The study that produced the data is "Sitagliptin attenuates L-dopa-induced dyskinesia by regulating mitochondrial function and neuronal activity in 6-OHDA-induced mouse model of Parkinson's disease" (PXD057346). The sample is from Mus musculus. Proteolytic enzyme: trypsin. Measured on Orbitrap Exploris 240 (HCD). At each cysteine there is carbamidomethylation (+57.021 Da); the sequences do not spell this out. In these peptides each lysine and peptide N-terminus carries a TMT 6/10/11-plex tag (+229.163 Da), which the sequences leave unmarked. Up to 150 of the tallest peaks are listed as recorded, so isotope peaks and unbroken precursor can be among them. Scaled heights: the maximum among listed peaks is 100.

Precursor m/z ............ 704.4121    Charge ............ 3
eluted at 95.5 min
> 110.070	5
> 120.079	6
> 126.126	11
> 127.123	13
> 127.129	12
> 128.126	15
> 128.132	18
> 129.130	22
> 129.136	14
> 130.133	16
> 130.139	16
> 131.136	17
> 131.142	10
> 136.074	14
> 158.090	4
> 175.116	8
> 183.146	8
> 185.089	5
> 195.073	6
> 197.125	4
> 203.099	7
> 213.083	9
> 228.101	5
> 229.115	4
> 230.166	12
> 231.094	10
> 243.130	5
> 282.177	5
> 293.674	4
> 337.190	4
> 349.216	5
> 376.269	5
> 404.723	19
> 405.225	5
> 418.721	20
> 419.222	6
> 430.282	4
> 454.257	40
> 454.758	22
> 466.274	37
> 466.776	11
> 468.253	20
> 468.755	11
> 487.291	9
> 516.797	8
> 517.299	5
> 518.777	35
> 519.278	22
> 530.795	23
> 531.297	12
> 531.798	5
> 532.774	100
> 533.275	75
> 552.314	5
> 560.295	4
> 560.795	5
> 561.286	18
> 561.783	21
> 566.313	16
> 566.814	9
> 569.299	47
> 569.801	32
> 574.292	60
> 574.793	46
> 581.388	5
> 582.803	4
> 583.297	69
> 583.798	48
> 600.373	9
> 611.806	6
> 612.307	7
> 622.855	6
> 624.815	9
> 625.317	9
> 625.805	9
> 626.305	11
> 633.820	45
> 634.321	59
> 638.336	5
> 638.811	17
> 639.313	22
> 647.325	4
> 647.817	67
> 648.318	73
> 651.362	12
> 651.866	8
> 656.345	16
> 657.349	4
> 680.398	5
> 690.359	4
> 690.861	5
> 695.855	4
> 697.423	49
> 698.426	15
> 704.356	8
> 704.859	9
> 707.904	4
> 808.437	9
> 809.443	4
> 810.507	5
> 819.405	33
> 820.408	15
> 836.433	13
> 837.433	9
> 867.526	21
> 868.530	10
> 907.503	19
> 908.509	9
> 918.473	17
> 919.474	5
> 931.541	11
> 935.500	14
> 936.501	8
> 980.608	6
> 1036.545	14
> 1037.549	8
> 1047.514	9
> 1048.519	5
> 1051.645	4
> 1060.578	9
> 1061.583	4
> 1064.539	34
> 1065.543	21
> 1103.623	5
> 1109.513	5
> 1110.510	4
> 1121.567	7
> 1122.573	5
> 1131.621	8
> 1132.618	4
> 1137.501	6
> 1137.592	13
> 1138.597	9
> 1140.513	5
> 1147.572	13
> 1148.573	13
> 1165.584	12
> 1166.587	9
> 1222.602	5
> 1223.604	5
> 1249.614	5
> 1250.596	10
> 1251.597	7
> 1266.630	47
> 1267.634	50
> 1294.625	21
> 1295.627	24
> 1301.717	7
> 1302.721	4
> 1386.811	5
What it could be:
#1 RVLFADEALGLPLAQLR (confidence 99%)
Calculated monoisotopic mass: 2110.2465 Da
Error: -15.2 ppm
Backbone bonds with an ion: 9 of 16
Source protein: Protein phosphatase 1 regulatory subunit 3F (Ppp1r3f, Q9JIG4)
Observed mass: 2110.214 Da
Peak labels:
F immonium: 120.08
reporter ion: 126.13
reporter ion: 127.12
reporter ion: 127.13
reporter ion: 128.13
reporter ion: 128.13
reporter ion: 129.13
reporter ion: 129.14
reporter ion: 130.13
reporter ion: 130.14
reporter ion: 131.14
reporter ion: 131.14
y1-NH3: 158.09
y1: 175.12
intact tag: 230.17
y6++: 349.22
b6++: 466.27
b6++ isotope: 466.78
y4: 487.29
b7++: 530.80
b7++ isotope: 531.30
b7++ 2nd isotope: 531.80
b8++: 566.31
b8++ isotope: 566.81
b3-NH3: 581.39
y5: 600.37
b9++: 622.86
b10++: 651.36
b10++ isotope: 651.87
y6-NH3: 680.40
y6: 697.42
y6 isotope: 698.43
b11++: 707.90
y7: 810.51
y8: 867.53
y8 isotope: 868.53
b6: 931.54
y9: 980.61
y10: 1051.65
b7: 1060.58
b7 isotope: 1061.58
a8: 1103.62
b8: 1131.62
b8 isotope: 1132.62
b10: 1301.72
b10 isotope: 1302.72